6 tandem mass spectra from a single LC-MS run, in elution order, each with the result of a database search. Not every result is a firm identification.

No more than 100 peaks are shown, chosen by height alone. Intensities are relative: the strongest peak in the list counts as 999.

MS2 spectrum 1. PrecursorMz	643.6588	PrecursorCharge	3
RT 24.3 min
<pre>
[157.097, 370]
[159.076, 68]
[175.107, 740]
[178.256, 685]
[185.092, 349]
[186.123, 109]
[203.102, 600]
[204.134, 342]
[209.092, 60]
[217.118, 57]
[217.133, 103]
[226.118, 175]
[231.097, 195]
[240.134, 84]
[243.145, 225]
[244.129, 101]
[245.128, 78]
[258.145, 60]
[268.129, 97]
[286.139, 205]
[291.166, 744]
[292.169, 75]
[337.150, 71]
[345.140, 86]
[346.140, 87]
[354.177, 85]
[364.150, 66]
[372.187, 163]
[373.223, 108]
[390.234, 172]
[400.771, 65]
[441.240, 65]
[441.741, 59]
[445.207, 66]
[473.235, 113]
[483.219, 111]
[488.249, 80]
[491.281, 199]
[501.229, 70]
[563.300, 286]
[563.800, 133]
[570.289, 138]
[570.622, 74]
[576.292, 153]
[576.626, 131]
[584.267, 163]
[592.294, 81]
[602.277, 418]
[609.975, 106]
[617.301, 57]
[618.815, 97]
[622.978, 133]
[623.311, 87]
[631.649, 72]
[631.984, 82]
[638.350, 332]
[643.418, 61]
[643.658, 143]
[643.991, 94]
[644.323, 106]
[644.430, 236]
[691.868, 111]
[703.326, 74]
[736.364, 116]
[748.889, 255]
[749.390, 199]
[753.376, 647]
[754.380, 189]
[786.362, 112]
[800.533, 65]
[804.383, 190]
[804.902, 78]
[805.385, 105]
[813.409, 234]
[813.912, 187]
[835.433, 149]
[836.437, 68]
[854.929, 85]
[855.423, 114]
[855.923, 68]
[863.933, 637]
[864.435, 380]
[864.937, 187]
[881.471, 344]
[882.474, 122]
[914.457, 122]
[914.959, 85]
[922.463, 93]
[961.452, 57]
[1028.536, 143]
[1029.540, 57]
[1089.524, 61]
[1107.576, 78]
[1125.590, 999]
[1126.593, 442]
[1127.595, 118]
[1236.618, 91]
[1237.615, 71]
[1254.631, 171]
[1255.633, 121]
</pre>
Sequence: TLSAPQEERISAVESQPS
Estimated confidence: about even
Could also be: none
Assigned peaks: 203.102 = y2 +PS | 804.383 = y8 | 914.457 = y17^2 | 609.975 = y17^3 | 1125.590 = b10 | 563.300 = b10^2 | 691.868 = b13^2 +SAV | 863.933 = b16^2 +ESQ | 185.092 = y2-H2O | 786.362 = y8-H2O | 1107.576 = b10-H2O | 854.929 = b16-H2O^2 | 855.423 = b16-NH3^2 | 643.658 = precursor^3 | 240.134 = internal SAV-H2O | 258.145 = internal SAV | 345.140 = internal ESQ | 563.800 = b10^2 iso1 | 643.991 = precursor^3 iso1 | 644.323 = precursor^3 iso2 | 805.385 = y8 iso1 | 855.923 = b16-NH3^2 iso1 | 864.435 = b16^2 iso1 | 864.937 = b16^2 iso2 | 914.959 = y17^2 iso1 | 1126.593 = b10 iso1 | 1127.595 = b10 iso2

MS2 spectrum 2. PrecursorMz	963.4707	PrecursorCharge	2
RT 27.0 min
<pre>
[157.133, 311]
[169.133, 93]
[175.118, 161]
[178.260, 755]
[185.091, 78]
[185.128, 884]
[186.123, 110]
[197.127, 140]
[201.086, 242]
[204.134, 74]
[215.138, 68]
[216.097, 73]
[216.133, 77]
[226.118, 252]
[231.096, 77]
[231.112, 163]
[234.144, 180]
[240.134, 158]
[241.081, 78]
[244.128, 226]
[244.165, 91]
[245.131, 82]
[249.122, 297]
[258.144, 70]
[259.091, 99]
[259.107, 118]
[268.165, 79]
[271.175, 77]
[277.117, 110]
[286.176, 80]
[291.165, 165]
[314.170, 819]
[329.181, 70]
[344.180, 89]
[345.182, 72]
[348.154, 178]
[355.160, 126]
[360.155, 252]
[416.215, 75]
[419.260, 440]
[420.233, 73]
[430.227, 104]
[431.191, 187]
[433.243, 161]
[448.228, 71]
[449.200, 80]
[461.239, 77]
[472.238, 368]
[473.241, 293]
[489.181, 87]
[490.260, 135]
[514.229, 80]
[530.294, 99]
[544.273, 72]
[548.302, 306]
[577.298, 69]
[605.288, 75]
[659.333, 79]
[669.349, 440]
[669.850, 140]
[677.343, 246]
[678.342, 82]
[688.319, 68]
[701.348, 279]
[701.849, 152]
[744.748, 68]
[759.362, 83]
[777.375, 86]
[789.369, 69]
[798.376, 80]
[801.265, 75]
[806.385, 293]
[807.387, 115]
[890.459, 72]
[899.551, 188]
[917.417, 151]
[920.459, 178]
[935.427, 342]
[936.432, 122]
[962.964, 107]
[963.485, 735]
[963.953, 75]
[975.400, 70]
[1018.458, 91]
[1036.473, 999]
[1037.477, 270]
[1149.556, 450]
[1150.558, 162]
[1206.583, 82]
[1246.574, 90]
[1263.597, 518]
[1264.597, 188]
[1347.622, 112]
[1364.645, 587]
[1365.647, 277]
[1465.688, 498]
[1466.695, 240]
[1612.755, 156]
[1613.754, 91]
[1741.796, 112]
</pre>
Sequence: IAEFTTNLTEEEEKSK[Carbamidomethyl]
Estimated confidence: about even
Could also be: IAEFTTNLTEEEEK[Carbamidomethyl]SK (less likely)
Assigned peaks for the leading candidate: 204.134 = y1 +K[Carbamidomethyl] | 291.165 = y2 +S | 419.260 = y3 +K | 548.302 = y4 +E | 677.343 = y5 +E | 806.385 = y6 +E | 935.427 = y7 +E | 1036.473 = y8 +T | 1149.556 = y9 +L | 1263.597 = y10 +N | 1364.645 = y11 +T | 1465.688 = y12 +T | 1612.755 = y13 +F | 1741.796 = y14 +E | 185.128 = b2 +IA | 314.170 = b3 +E | 461.239 = b4 +F | 777.375 = b7 +TTN | 890.459 = b8 +L | 186.123 = y1-H2O | 530.294 = y4-H2O | 659.333 = y5-H2O | 917.417 = y7-H2O | 1018.458 = y8-H2O | 1246.574 = y10-NH3 | 1347.622 = y11-NH3 | 798.376 = y13-NH3^2 | 544.273 = b5-H2O | 759.362 = b7-H2O | 157.133 = a2 | 286.176 = a3 | 433.243 = a4 | 197.127 = internal LT-H2O | 201.086 = internal AE | 215.138 = internal LT | 216.097 = internal TN | 216.133 = internal KS | 231.096 = internal TE | 231.112 = internal FT-H2O | 240.134 = internal EK-H2O | 241.081 = internal EE-H2O | 249.122 = internal FT | 258.144 = internal EK | 259.091 = internal EE | 259.107 = internal EF-H2O | 277.117 = internal EF | 329.181 = internal TNL | 344.180 = internal LTE | 348.154 = internal AEF | 430.227 = internal TTNL | 449.200 = internal AEFT | 489.181 = internal TEEE | 678.342 = y5 iso1 | 807.387 = y6 iso1 | 936.432 = y7 iso1 | 1037.477 = y8 iso1 | 1150.558 = y9 iso1 | 1264.597 = y10 iso1 | 1365.647 = y11 iso1 | 1466.695 = y12 iso1 | 1613.754 = y13 iso1

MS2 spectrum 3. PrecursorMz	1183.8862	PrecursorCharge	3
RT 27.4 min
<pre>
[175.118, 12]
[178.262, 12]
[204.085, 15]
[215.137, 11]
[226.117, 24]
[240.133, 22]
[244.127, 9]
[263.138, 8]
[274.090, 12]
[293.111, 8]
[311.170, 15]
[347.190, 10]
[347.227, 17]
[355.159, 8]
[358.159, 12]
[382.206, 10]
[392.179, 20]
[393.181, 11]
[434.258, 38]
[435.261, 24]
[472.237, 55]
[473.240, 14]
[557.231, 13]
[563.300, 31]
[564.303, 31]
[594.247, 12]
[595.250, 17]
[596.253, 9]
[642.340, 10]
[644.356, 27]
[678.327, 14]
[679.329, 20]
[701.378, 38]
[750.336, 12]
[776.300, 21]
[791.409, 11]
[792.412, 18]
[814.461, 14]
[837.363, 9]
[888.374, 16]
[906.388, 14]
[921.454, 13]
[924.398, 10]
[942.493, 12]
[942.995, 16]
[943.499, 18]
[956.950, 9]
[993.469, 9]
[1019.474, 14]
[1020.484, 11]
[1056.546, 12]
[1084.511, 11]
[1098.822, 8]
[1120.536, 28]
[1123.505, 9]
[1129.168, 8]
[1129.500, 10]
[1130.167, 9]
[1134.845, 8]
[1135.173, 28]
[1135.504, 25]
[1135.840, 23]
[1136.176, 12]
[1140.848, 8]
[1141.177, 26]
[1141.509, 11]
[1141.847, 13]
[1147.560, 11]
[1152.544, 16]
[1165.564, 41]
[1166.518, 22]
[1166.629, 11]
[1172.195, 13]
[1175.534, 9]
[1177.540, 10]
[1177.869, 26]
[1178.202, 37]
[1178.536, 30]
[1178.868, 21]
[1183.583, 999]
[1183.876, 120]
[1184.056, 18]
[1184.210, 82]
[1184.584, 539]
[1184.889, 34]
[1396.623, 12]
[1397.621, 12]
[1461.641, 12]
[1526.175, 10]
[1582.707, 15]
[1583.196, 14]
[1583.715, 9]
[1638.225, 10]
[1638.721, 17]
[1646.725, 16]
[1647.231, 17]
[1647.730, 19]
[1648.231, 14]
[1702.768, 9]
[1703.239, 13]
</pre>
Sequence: VYSTSSSAGSGGGSPAVGSVC[Carbamidomethyl]YARGRC[Carbamidomethyl]GGGGYGIHGR at M+1
Estimated confidence: about even
Could also be: none
Assigned peaks: 175.118 = y1 +R | 263.138 = b2 +VY | 1123.505 = b24^2 | 1177.540 = precursor-H2O^3 | 1177.869 = precursor-NH3^3 | 1178.202 = precursor-NH3^3 iso1 | 1178.536 = precursor-NH3^3 iso2 | 1178.868 = precursor-NH3^3 iso3

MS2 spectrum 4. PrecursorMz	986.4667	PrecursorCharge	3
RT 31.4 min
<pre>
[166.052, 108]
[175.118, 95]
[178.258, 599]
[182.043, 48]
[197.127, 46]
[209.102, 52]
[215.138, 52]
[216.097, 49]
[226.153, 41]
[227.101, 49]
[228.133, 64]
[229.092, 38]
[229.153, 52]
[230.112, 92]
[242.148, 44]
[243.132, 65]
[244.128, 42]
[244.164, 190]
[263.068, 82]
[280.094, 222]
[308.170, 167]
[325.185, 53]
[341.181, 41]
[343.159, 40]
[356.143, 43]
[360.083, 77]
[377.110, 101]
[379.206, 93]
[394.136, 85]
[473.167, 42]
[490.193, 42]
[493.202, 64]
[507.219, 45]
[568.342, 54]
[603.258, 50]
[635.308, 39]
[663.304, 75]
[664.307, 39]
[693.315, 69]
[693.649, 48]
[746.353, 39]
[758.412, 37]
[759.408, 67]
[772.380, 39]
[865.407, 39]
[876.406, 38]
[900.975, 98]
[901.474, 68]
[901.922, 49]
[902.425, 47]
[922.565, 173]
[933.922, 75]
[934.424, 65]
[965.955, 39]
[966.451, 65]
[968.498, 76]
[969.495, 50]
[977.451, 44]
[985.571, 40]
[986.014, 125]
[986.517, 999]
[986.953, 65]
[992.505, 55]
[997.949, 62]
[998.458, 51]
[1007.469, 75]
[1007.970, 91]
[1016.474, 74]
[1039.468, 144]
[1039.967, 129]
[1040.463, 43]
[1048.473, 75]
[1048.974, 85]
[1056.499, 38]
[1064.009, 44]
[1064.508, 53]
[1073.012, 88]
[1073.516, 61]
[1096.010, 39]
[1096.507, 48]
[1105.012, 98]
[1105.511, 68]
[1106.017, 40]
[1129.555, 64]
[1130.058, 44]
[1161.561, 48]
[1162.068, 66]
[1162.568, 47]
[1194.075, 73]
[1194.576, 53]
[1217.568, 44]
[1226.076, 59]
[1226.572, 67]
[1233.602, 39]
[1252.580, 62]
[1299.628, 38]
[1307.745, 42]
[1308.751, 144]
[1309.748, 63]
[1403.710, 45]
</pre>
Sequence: VAHAKEENLSMHQM[Dioxidation]LDQTLLELNNM[Oxidation]
Estimated confidence: about even
Could also be: VAHAKEENLSM[Dioxidation]HQMLDQTLLELNNM[Oxidation] (about even)
Assigned peaks for the leading candidate: 166.052 = y1 +M[Oxidation] | 280.094 = y2 +N | 394.136 = y3 +N | 507.219 = y4 +L | 308.170 = b3 +VAH | 379.206 = b4 +A | 992.505 = b9 | 876.406 = b15^2 | 933.922 = b16^2 +D | 997.949 = b17^2 +Q | 1048.473 = b18^2 +T | 1105.012 = b19^2 +L | 1161.561 = b20^2 +L | 1226.076 = b21^2 +E | 216.097 = y2-CH4SO | 263.068 = y2-NH3 | 377.110 = y3-NH3 | 490.193 = y4-NH3 | 1039.468 = b18-H2O^2 | 1096.010 = b19-H2O^2 | 1217.568 = b21-NH3^2 | 934.424 = b16^2 iso1 | 998.458 = b17^2 iso1 | 1039.967 = b18-H2O^2 iso1 | 1040.463 = b18-H2O^2 iso2 | 1048.974 = b18^2 iso1 | 1096.507 = b19-H2O^2 iso1 | 1105.511 = b19^2 iso1 | 1106.017 = b19^2 iso2 | 1162.068 = b20^2 iso1 | 1162.568 = b20^2 iso2 | 1226.572 = b21^2 iso1

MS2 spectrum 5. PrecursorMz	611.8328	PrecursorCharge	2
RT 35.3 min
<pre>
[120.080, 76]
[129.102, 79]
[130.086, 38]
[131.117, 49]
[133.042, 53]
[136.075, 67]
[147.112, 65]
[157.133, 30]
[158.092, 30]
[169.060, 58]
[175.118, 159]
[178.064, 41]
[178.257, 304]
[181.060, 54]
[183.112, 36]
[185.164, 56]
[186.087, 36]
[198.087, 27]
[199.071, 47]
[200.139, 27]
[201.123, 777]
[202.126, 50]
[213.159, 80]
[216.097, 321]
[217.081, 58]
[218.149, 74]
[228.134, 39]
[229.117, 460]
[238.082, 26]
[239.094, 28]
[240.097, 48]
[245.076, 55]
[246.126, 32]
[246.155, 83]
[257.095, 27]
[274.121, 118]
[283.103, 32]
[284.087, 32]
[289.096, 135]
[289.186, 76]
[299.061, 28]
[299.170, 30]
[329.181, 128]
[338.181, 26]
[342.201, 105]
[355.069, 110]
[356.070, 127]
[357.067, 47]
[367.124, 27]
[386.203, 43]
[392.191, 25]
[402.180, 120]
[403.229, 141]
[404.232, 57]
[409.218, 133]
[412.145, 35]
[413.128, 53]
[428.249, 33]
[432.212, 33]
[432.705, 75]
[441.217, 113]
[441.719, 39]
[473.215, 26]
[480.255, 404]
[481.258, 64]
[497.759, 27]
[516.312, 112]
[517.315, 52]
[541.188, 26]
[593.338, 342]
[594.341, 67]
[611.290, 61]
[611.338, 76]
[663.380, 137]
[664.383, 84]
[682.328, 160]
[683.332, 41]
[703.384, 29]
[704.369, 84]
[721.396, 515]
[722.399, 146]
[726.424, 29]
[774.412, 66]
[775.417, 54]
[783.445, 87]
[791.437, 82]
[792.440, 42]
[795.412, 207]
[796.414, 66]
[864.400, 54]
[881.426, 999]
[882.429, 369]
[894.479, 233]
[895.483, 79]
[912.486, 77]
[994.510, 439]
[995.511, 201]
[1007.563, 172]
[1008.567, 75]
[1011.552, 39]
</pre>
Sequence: SQIVIAAW[Oxidation]YR
Estimated confidence: more likely than not
Could also be: SQIVIAW[Oxidation]AYR (less likely)
Assigned peaks for the leading candidate: 175.118 = y1 +R | 338.181 = y2 +Y | 682.328 = y5 +AAW[Oxidation] | 795.412 = y6 +I | 894.479 = y7 +V | 1007.563 = y8 +I | 216.097 = b2 +SQ | 329.181 = b3 +I | 428.249 = b4 +V | 158.092 = y1-NH3 | 198.087 = b2-H2O | 199.071 = b2-NH3 | 136.075 = imm. Y | 683.332 = y5 iso1 | 796.414 = y6 iso1 | 895.483 = y7 iso1 | 1008.567 = y8 iso1

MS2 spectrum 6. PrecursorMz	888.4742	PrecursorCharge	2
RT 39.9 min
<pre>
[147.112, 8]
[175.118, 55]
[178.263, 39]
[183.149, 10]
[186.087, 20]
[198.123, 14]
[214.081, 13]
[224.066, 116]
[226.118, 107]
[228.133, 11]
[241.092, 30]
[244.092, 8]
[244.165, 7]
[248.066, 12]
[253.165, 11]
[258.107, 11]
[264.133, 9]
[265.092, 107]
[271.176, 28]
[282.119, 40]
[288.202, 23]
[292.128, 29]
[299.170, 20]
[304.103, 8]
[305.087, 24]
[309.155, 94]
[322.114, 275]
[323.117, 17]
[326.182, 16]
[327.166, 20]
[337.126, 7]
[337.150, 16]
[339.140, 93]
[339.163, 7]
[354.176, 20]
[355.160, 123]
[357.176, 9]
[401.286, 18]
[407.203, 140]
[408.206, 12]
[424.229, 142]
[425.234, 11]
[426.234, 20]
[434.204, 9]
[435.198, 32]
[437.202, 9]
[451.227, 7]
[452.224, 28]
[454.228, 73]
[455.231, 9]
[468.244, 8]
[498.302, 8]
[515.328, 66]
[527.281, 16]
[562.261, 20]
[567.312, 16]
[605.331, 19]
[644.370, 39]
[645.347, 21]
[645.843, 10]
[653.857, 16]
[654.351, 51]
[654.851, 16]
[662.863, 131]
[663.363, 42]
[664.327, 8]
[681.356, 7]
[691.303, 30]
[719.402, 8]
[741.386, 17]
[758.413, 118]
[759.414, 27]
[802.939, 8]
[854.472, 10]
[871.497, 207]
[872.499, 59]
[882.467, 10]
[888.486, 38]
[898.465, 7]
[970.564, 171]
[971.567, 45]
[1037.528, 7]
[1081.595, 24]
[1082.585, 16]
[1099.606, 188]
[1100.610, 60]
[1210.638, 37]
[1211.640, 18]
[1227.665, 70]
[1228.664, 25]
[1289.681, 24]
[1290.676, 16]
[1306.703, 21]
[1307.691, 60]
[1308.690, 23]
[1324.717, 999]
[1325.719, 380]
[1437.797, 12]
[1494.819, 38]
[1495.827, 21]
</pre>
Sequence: H[Oxidation]QGLPQEVLNENLLR
Estimated confidence: more likely than not
Could also be: none
Assigned peaks: 175.118 = y1 +R | 288.202 = y2 +L | 401.286 = y3 +L | 515.328 = y4 +N | 644.370 = y5 +E | 758.413 = y6 +N | 871.497 = y7 +L | 970.564 = y8 +V | 1099.606 = y9 +E | 1227.665 = y10 +Q | 1324.717 = y11 +P | 662.863 = y11^2 | 1437.797 = y12 +L | 719.402 = y12^2 | 1494.819 = y13 +G | 282.119 = b2 +H[Oxidation]Q | 339.140 = b3 +G | 452.224 = b4 +L | 271.176 = y2-NH3 | 498.302 = y4-NH3 | 741.386 = y6-NH3 | 854.472 = y7-NH3 | 1081.595 = y9-H2O | 1210.638 = y10-NH3 | 605.331 = y10-H2O^2 | 1306.703 = y11-H2O | 1307.691 = y11-NH3 | 653.857 = y11-H2O^2 | 654.351 = y11-NH3^2 | 802.939 = y14-H2O^2 | 265.092 = b2-NH3 | 322.114 = b3-NH3 | 435.198 = b4-NH3 | 424.229 = a4 | 186.087 = internal QG | 198.123 = internal PQ-CO | 226.118 = internal PQ | 228.133 = internal LN | 244.092 = internal NE | 258.107 = internal QE | 299.170 = internal QGL | 337.150 = internal PQE-H2O | 339.163 = internal QEV-H2O | 355.160 = internal PQE | 357.176 = internal QEV | 454.228 = internal PQEV | 468.244 = internal LPQE | 567.312 = internal PQEVL | 681.356 = internal PQEVLN | 323.117 = b3-NH3 iso1 | 425.234 = a4 iso1 | 455.231 = internal PQEV iso1 | 654.851 = y11-NH3^2 iso1 | 663.363 = y11^2 iso1 | 759.414 = y6 iso1 | 872.499 = y7 iso1 | 971.567 = y8 iso1 | 1100.610 = y9 iso1 | 1211.640 = y10-NH3 iso1 | 1228.664 = y10 iso1 | 1308.690 = y11-NH3 iso1 | 1325.719 = y11 iso1 | 1495.827 = y13 iso1

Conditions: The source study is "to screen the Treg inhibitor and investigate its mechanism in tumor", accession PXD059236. Species of origin: Homo sapiens. Conditions of this sample: strain: HEK293T expressing RUNX1-Clu-Myc; genotype: overexpression of RUNX1-Clu-Myc; treatment: MG132 then Lanatoside C; dose: MG132 5 µM; time: MG132 1 h, then Lanatoside C 6 h. Proteins were digested with trypsin. The instrument was Orbitrap Fusion Lumos, and the fragmentation method was HCD.